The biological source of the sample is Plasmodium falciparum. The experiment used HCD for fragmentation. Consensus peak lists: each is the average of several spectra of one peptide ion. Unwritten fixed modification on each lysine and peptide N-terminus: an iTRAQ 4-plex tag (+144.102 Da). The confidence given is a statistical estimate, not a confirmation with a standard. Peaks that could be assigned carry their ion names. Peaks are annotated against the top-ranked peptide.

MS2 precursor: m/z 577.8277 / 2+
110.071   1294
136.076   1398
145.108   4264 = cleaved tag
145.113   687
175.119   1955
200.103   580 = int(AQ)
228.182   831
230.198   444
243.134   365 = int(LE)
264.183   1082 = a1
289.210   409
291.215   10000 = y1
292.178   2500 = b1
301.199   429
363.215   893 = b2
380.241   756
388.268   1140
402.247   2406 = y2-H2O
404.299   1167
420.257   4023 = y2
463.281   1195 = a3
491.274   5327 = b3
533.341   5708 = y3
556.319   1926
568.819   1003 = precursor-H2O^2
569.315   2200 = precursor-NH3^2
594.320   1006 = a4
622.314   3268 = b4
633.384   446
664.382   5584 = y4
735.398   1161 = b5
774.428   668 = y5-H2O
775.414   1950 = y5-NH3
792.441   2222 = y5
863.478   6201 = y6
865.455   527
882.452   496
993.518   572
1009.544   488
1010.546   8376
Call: FAQMLEK
Certainty: confident, 99%
PTMs: only the fixed ones; Share of listed intensity explained: 73%; Cleavages seen: 6 of 6; Order not fixed by the main ion series: none